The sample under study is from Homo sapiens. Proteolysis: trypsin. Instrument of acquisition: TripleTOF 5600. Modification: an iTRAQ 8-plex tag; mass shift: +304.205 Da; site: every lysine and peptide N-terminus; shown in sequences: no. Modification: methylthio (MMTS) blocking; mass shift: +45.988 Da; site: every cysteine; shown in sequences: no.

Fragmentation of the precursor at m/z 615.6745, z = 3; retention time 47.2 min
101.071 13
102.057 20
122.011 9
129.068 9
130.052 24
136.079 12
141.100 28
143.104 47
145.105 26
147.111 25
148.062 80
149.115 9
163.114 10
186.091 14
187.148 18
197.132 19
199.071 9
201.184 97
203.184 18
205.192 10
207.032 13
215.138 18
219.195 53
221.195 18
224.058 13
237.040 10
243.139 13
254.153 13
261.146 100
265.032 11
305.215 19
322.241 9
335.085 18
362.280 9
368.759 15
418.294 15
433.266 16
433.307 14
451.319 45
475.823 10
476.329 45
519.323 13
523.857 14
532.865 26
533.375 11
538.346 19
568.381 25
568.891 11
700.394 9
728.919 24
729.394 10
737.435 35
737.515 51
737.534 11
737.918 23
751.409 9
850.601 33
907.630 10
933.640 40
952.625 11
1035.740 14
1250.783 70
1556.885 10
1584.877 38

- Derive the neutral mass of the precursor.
  Evaluating 3 × (m/z − 1.00728) gives 1844.002 Da.

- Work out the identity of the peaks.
  148.06 is y1, 261.15 is y2, 737.52 is b1, 850.60 is b2, 476.33 is b3(2+), 532.87 is b4(2+), 568.38 is b5(2+), 1250.78 is b6, 700.39 is b7(2+), 728.92 is b8(2+), 1584.88 is b9, 130.05 is y1-H2O, 933.64 is b3-H2O, 523.86 is b4-H2O(2+), 1556.89 is a9, 335.09 is int(CGQ), 101.07 is imm. Q, 102.06 is imm. E, 305.22 is cleaved tag

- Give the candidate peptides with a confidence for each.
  {"KITIADCGQLE": "almost certain"}

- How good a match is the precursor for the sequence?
  The error is +1.1 ppm relative to the theoretical m/z of 615.6738.

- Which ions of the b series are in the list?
  b1, b2, b3, b4, b5, b6, b7, b8 and b9.

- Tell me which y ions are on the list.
  y1 and y2.

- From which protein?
  Peptidyl-prolyl cis-trans isomerase A (PPIA, P62937), residues 155 to 165.